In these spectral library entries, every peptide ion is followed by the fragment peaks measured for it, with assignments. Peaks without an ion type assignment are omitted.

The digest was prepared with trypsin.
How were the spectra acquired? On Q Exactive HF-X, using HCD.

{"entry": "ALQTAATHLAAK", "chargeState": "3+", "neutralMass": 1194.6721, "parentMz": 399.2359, "data": [[101.073, 226, "Imm-Q"], [110.073, 130, "Imm-H"], [129.104, 382, "y1-H2O"], [130.088, 254, "y1-NH3"], [145.099, 133, "y3^2"], [147.115, 374, "y1"], [157.136, 1000, "a2"], [185.131, 244, "b2"], [218.153, 124, "y2"], [289.191, 126, "y3"], [295.181, 115, "b3-H2O"], [313.190, 83, "b3"], [320.698, 76, "y6^2"], [356.216, 127, "y7^2"], [391.734, 119, "y8^2"], [402.275, 109, "y4"], [497.284, 289, "y10-H2O^2"], [497.778, 342, "y10-NH3^2"], [539.338, 116, "y5"], [640.387, 140, "y6"], [711.425, 182, "y7"], [782.462, 140, "y8"]]}
Match probability: 99%

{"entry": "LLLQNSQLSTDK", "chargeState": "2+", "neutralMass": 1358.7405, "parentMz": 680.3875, "data": [[129.104, 349, "y1-H2O"], [147.115, 198, "y1"], [199.183, 1000, "a2"], [227.178, 952, "b2"], [363.193, 347, "y3"], [450.226, 259, "y4"], [563.311, 158, "y5"], [778.406, 216, "y7"], [892.448, 612, "y8"], [1003.484, 234, "y9-NH3"], [1020.509, 370, "y9"], [1133.594, 504, "y10"]]}
Match probability: 99%

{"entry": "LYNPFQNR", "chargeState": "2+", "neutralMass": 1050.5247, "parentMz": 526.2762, "data": [[101.073, 76, "Imm-Q"], [120.083, 268, "Imm-F"], [136.077, 749, "Imm-Y"], [175.121, 118, "y1"], [249.163, 747, "a2"], [277.158, 263, "b2"], [278.117, 122, "internal YN"], [289.167, 55, "y2"], [331.179, 226, "y5^2"], [391.206, 55, "b3"], [399.215, 39, "y3-H2O"], [417.226, 107, "y3"], [564.296, 111, "y4"], [644.324, 54, "y5-NH3"], [661.350, 1000, "y5"], [758.367, 61, "y6-NH3"], [775.394, 626, "y6"], [938.466, 141, "y7"]]}
Match probability: 99%

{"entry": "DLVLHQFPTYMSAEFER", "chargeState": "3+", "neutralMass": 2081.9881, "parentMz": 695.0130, "data": [[104.055, 233, "Imm-M"], [110.073, 79, "Imm-H"], [120.082, 208, "Imm-F"], [136.077, 779, "Imm-Y"], [159.078, 57, "internal SA"], [171.115, 137, "internal PT-CO"], [175.122, 168, "y1"], [181.100, 77, "internal PT-H2O"], [185.167, 72, "internal LV-CO"], [199.110, 52, "internal PT"], [201.126, 447, "a2"], [213.162, 48, "internal LV"], [229.121, 220, "b2"], [251.154, 52, "internal LH"], [266.128, 54, "internal HQ"], [328.192, 96, "b3"], [379.213, 61, "internal LHQ"], [451.235, 206, "y3"], [526.286, 61, "b9^2"], [578.336, 88, "b5"], [580.280, 248, "y4"], [615.782, 45, "y10^2"], [651.317, 357, "y5"], [706.395, 268, "b6"], [720.344, 48, "y6-H2O"], [738.350, 1000, "y6"], [825.475, 55, "a7"], [853.468, 416, "b7"], [869.393, 476, "y7"], [1032.459, 208, "y8"], [1033.569, 241, "b9-H2O"], [1051.576, 125, "b9"], [1133.502, 94, "y9"], [1214.640, 99, "b10"], [1230.562, 80, "y10"]]}
Match probability: 99%